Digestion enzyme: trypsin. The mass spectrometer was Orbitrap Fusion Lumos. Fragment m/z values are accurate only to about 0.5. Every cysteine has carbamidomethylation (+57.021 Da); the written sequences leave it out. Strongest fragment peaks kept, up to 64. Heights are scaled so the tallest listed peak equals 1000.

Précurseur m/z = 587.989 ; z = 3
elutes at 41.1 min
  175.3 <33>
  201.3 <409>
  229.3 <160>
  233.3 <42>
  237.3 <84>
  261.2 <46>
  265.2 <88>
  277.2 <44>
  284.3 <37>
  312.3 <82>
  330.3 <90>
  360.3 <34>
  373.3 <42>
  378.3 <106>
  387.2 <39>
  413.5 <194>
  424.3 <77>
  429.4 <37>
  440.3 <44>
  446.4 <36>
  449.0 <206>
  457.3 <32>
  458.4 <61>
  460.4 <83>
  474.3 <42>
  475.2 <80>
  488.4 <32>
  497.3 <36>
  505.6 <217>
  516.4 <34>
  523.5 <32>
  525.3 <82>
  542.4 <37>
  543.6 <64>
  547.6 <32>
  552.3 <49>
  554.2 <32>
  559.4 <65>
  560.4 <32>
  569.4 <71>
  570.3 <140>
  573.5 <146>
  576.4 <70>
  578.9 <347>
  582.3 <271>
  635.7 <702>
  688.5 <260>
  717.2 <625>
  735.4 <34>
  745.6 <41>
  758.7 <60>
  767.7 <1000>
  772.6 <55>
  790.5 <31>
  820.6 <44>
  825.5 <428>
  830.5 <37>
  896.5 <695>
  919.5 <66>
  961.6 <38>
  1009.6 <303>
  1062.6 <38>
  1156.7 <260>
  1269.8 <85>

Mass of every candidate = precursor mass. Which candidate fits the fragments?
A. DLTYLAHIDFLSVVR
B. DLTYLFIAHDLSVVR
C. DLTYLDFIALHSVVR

B fits best. Matching the b and y ions to the spectrum gives 15 for A, 19 for B and 11 for C.

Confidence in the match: 0.99
Assignments:
175.3,y1
201.3,a2
229.3,b2
312.3,b3-H2O
330.3,b3
373.3,y3
413.5,y7++
449.0,y8++
460.4,y4
475.2,b4-H2O
505.6,y9++
573.5,y5
578.9,y10++
582.3,precursor-H2O+++
635.7,y11++
688.5,y6
717.2,y12++
735.4,b6-H2O
767.7,y13++
825.5,y7
896.5,y8
1009.6,y9
1156.7,y10
1269.8,y11